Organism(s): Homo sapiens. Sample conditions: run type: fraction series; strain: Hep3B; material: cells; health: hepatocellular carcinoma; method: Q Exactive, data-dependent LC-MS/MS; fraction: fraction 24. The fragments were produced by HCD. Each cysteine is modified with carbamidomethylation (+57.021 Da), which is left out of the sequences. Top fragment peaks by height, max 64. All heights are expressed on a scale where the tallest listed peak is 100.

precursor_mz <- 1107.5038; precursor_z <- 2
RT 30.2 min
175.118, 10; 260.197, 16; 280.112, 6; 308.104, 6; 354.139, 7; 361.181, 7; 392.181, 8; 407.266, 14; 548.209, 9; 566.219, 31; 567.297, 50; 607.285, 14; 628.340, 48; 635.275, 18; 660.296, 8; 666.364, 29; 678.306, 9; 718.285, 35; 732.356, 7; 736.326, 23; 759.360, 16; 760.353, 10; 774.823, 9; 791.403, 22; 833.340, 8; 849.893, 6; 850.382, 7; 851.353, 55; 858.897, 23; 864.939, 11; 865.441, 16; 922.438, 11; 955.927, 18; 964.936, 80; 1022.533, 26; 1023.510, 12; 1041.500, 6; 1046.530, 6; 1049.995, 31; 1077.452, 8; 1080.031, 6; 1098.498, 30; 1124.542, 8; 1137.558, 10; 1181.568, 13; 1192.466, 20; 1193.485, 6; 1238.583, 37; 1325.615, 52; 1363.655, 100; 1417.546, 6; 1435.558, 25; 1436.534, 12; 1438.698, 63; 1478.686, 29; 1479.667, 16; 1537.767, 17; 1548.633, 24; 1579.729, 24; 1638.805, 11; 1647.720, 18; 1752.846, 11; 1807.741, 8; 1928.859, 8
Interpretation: N(deam)GLPDHTDPEDNEIVCFLK, high
Modified residues: deamidation on N1 | Elemental formula: C95H144N24O35S | Monoisotopic mass: 2212.9947 Da | Error: -0.7 ppm | Protein's organism: Homo sapiens | Observed mass: 2212.993 Da | Order not fixed by the main ion series: G2-L3, P4-D5, P9-E10, N12-E13, L18-K19
Annotation: 260.197 [y2], 280.112 [internal-CF-CO], 308.104 [internal-CF], 354.139 [internal-DHT], 407.266 [y3], 566.219 [internal-PDHTD], 567.297 [y4], 607.285 [a6], 635.275 [b6], 666.364 [y5], 718.285 [b13++], 736.326 [b7], 774.823 [b14++], 833.340 [b8-H2O], 849.893 [y14-H2O++], 850.382 [y14-NH3++], 851.353 [b8], 858.897 [y14++], 955.927 [y16-H2O++], 964.936 [y16++], 1022.533 [y8], 1049.995 [y18++], 1077.452 [b10], 1098.498 [parent-H2O++], 1137.558 [y9], 1192.466 [b11], 1363.655 [y11], 1417.546 [b13-H2O], 1435.558 [b13], 1478.686 [y12], 1548.633 [b14], 1579.729 [y13], 1647.720 [b15], 1807.741 [b16], 1928.859 [y16]